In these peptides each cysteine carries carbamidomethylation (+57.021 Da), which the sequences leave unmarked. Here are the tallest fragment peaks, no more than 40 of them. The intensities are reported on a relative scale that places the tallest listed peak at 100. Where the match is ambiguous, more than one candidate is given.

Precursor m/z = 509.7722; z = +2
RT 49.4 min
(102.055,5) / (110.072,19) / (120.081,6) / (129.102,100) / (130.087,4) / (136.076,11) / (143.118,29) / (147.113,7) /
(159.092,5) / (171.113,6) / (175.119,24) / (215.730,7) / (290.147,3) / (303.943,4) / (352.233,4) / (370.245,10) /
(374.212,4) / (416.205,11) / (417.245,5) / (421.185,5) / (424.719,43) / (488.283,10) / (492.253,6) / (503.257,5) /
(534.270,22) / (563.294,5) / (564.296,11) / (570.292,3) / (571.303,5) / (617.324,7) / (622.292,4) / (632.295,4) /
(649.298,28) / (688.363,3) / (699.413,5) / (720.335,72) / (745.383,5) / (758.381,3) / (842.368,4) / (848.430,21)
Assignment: GLKADLMDR
Assignment confidence: very strong, 99%
Close rivals: n/a
Molecular formula: C42H75N13O14S | Monoisotopic mass: 1017.5277 Da | Mass error: +2.1 ppm | Share of listed intensity explained: 52% | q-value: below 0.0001 | From protein: Heterogeneous nuclear ribonucleoprotein U (Hnrnpu, Q8VEK3) | Location: 29-37 | Measured neutral mass: 1017.530 Da
Matched peaks:
175.119 → y1
290.147 → y2
421.185 → y3
534.270 → y4
649.298 → y5
720.335 → y6
848.430 → y7
424.719 → y7 2+
171.113 → b2
370.245 → b4
416.205 → y7-NH3 2+
352.233 → b4-H2O
143.118 → a2
Probably mixed in: IGGHGAEYGAEALER/3 at m/z 510.58, with y3 417.245, y4 488.283, y5 617.324, b7 622.292, y6 688.363, y7 745.383

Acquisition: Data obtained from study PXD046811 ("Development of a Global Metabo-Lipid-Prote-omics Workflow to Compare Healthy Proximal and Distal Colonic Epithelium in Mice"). The sample analysed here came from Mus musculus. Sample details: genotype: wild type; health: healthy. Protein digestion was performed with trypsin. Instrument: Q Exactive HF-X; fragmentation: HCD.